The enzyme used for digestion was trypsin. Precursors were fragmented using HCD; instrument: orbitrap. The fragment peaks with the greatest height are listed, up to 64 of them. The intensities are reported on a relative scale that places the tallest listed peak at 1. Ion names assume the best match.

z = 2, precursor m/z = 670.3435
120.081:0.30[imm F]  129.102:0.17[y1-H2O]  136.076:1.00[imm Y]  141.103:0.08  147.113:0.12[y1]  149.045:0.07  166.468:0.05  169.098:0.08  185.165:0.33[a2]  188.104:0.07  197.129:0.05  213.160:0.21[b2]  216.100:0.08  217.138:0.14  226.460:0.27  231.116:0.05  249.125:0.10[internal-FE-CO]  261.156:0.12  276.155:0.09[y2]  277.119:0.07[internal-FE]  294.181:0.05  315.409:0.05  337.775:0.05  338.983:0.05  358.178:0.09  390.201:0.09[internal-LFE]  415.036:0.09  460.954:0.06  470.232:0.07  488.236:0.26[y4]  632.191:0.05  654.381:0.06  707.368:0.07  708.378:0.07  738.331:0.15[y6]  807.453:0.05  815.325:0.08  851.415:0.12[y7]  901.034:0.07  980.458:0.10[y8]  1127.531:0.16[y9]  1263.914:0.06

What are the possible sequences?
  VLFELSYPDEK: 99%

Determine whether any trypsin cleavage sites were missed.
Count: 0.

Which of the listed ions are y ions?
y1, y2, y4, y6, y7, y8 and y9.

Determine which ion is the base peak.
Ion: imm Y. m/z: 136.076. Corresponds to the immonium ion of tyrosine.

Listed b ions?
b2.